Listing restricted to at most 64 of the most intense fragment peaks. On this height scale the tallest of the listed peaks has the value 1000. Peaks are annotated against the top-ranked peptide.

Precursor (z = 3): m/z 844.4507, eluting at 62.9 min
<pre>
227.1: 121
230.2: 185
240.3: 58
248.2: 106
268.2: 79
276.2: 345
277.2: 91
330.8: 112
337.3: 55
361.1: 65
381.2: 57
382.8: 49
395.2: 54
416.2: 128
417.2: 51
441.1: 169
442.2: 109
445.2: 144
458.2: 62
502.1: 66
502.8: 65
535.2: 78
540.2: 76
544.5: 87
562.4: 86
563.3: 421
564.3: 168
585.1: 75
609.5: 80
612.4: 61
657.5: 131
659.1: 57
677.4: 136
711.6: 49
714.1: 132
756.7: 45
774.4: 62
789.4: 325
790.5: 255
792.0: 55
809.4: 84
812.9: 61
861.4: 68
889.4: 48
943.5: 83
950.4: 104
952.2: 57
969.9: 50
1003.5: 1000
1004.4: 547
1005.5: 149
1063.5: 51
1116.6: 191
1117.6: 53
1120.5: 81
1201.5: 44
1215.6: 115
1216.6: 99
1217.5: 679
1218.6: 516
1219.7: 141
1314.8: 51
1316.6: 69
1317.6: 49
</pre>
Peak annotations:
y2	276.2
y6	677.4
y8	950.4
y9	1063.5
y10	1120.5
y11	1217.5
y11^2+	609.5
y12	1316.6
b2	416.2
b3	563.3
b4^2+	330.8
b5	789.4
b7	1003.5
b8	1116.6
b9	1215.6
b10	1314.8
a3	535.2
b2 iso1	417.2
b3 iso1	564.3
b7 iso1	1004.4
b8 iso1	1117.6
b9 iso1	1216.6
y11 iso1	1218.6
y12 iso1	1317.6
Putative IDs:
- [+229.1629]-SVFPEVDIVVPGIC[+57.0215]IANTDTR | 0.99
PTMs: a TMT 6/10/11-plex tag on the N-terminus and carbamidomethylation on C14
Elemental formula: C109[13C]4H184N27[15N]O35S
Theoretical neutral mass: 2530.3304 Da
Matched intensity: 61%
From protein: N-fatty-acyl-amino acid synthase/hydrolase PM20D1 (Pm20d1, Q8C165)
Position in protein: 419-439
Organism: Mus musculus
Residues whose order the peaks leave open: S1-V2, V6-D7, C14-I15, A16-D19, T20-R21

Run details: This sample is of Mus musculus origin. Mice were treated with chemotherapy (doxorubicin, cyclophosphamide and paclitaxel) to relate intestinal inflammation, gut microbiome changes and cognitive changes. Proteins were quantified in one TMT multiplex combining treated and control samples, split into basic-pH super-fractions. The proteins had been digested by trypsin. Acquisition was done on Orbitrap Eclipse. Low-resolution MS/MS; allow 0.5 m/z on fragment masses.